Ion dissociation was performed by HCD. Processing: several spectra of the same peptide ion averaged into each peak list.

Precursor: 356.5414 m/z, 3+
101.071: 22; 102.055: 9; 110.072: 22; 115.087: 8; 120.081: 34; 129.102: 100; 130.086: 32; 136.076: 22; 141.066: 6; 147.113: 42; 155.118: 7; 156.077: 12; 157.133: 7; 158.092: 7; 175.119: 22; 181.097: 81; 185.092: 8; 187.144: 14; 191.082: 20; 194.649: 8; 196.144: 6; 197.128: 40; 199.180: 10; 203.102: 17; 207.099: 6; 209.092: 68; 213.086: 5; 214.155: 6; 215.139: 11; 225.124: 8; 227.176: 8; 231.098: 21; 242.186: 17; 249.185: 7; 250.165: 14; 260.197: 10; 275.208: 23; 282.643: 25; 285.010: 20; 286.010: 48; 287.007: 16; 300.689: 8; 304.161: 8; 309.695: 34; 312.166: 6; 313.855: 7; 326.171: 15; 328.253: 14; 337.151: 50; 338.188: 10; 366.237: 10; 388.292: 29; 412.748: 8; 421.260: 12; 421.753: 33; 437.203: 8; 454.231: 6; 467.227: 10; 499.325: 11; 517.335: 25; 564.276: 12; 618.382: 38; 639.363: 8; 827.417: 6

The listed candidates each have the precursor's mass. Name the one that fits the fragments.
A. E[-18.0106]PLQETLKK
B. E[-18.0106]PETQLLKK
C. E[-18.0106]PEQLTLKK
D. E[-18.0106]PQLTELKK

D, E[-18.0106]PQLTELKK.

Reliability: 0.99
Identified fragments:
| m/z | ion |
|---|---|
| 147.11 | y1 |
| 275.21 | y2 |
| 388.29 | y3 |
| 194.65 | y3(2+) |
| 517.34 | y4 |
| 618.38 | y5 |
| 309.70 | y5(2+) |
| 366.24 | y6(2+) |
| 209.09 | b2 |
| 337.15 | b3 |
| 129.10 | y1-H2O |
| 130.09 | y1-NH3 |
| 499.33 | y4-H2O |
| 250.17 | y4-H2O(2+) |
| 300.69 | y5-H2O(2+) |
| 421.26 | y7-H2O(2+) |
| 421.75 | y7-NH3(2+) |
| 191.08 | b2-H2O |
| 181.10 | a2 |
| 187.14 | LT-CO internal |
| 197.13 | LT-H2O internal |
| 203.10 | TE-CO internal |
| 213.09 | TE-H2O internal |
| 215.14 | LT internal |
| 231.10 | TE internal |
| 242.19 | LK internal |
| 101.07 | imm Q |
| 102.06 | imm E |